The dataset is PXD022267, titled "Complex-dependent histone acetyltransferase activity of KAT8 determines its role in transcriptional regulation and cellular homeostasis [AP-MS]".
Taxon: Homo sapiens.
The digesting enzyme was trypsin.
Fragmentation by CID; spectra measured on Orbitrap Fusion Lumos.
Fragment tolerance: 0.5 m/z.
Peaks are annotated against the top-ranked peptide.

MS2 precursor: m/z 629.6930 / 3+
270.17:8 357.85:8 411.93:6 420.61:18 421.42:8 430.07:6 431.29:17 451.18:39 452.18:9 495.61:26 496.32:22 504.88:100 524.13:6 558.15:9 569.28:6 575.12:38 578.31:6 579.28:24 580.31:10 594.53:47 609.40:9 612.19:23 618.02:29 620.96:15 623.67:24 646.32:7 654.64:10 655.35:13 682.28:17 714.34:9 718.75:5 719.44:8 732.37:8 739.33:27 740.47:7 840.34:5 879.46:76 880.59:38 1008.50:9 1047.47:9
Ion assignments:
451.18: y1 +K[+304.2071]
579.28: y2 +Q
682.28: y3 +C
739.33: y4 +G
840.34: y5 +T
420.61: y5++
1008.50: y7 +PA
504.88: y7++
578.31: y8++ +F
732.37: b4
879.46: b5 +F
1047.47: b7 +PA
524.13: b7++
575.12: b8++ +T
655.35: b10++ +GC
718.75: b11++ +Q
569.28: y8-H2O++
714.34: b4-H2O
594.53: b9-H2O++
623.67: precursor-H2O+++
452.18: y1 isotope
580.31: y2 isotope
740.47: y4 isotope
880.59: b5 isotope
Hits: {"[+304.2071]-LNISFPATGCQK[+304.2071]": "99%"}
PTMs: a TMTpro tag on the N-terminus and a TMTpro tag on K12
Calculated monoisotopic mass: 1886.0581 Da
Precursor mass error: -0.5 ppm
Share of listed intensity explained: 72%
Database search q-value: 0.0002
Protein: Small ribosomal subunit protein eS6 (RPS6, P62753)
Precursor neutral mass: 1886.057 Da
Order not shown by the fragments: L1-S4, P6-A7